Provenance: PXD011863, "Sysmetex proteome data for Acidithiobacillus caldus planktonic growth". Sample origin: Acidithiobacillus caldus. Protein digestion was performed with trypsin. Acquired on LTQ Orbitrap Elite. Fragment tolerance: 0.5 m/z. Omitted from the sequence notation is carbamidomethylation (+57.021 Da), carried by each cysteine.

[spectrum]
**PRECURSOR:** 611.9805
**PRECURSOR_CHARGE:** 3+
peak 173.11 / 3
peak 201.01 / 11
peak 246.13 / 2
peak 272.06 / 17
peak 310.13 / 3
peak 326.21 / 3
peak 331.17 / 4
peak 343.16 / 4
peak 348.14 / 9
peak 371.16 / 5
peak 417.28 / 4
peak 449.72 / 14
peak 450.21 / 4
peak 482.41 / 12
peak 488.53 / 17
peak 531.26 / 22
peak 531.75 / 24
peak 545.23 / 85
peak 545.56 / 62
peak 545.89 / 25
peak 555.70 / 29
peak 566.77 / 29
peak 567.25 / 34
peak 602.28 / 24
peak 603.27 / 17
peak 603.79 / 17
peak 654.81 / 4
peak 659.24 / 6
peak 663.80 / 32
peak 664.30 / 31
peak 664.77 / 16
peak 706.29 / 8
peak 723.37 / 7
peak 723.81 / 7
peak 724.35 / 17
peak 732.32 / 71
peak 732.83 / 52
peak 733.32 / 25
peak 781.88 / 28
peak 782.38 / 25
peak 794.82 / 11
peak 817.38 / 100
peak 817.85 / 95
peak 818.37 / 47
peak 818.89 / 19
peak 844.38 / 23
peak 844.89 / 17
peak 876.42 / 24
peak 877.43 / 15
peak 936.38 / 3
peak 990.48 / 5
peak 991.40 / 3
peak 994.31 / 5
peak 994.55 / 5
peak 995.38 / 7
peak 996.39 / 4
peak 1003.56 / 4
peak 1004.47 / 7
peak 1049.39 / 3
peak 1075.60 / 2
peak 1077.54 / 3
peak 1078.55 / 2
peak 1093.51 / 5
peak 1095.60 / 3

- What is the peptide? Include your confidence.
  TVAVHSEPDRDLMHVK (99%)

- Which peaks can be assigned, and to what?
  a2 = 173.11, b2 = 201.01, y2 = 246.13, b3 = 272.06, y7(2+) = 449.72, y14(3+) = 545.23, y9(2+) = 555.70, y11(2+) = 663.80, b7-18 = 706.29, y12-18(2+) = 723.37, b7 = 724.35, y12(2+) = 732.32, y13(2+) = 781.88, b14(2+) = 794.82, y14(2+) = 817.38, b15(2+) = 844.38, b9 = 936.38, y9-17 = 1093.51

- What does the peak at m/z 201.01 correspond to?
  That peak, m/z 201.01, is b2: the first 2 residues (TV), charge 1+.